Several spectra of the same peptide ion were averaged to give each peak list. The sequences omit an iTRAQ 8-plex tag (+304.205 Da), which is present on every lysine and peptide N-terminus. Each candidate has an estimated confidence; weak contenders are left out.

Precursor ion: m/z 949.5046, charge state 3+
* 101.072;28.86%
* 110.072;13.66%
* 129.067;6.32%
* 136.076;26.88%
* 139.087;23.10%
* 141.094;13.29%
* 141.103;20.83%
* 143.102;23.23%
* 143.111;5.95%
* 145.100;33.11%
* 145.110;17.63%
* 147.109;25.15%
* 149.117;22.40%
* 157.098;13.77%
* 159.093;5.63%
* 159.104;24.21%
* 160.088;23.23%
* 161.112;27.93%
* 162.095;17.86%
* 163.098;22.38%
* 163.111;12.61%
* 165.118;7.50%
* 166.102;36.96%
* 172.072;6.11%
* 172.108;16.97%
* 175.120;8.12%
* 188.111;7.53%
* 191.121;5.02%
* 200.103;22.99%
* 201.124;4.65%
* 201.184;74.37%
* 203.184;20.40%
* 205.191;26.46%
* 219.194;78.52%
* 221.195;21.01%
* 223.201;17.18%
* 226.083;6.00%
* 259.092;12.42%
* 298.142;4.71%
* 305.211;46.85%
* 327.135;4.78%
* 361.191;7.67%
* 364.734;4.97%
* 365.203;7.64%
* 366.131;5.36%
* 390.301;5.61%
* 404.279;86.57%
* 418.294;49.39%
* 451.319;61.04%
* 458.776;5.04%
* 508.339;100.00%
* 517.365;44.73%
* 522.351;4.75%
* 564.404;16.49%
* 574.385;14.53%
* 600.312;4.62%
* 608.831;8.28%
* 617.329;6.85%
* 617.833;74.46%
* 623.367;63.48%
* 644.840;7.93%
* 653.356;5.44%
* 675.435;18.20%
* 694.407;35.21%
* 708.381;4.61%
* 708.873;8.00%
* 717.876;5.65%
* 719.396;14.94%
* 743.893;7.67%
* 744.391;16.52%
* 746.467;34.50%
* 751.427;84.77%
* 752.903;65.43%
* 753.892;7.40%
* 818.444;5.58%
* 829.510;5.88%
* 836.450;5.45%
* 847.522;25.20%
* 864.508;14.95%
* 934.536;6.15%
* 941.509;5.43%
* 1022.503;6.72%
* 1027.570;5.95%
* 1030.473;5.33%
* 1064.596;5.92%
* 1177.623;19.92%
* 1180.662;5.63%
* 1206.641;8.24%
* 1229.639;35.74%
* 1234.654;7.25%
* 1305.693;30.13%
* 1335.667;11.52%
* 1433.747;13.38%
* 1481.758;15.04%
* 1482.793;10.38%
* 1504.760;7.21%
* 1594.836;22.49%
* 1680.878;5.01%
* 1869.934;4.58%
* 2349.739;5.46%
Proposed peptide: VIGTATSENGAQAISDYLGAN[Deamidated]GK
How sure: secure
Elemental formula: C108[13C]14H200N32[15N]2O43
Monoisotopic mass: 2845.4919 Da
Bonds covered: 19 of 22
Order not fixed by the main ion series: E8-N9, A13-I14, S15-D16
Interpreted peaks:
451.319,y1 +K
508.339,y2 +G
623.367,y3 +N[Deamidated]
694.407,y4 +A
751.427,y5 +G
864.508,y6 +L
1027.570,y7 +Y
1229.639,y9 +SD
404.279,b1 +V
517.365,b2 +I
574.385,b3 +G
675.435,b4 +T
746.467,b5 +A
847.522,b6 +T
934.536,b7 +S
1177.623,b9 +EN
1234.654,b10 +G
1305.693,b11 +A
1433.747,b12 +Q
1594.836,y13-H2O
829.510,b6-H2O
366.131,internal-SDY
101.072,imm. Q
136.076,imm. Y
305.211,tag ion

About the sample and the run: The analysed material came from Escherichia coli. Which fragmentation method? HCD.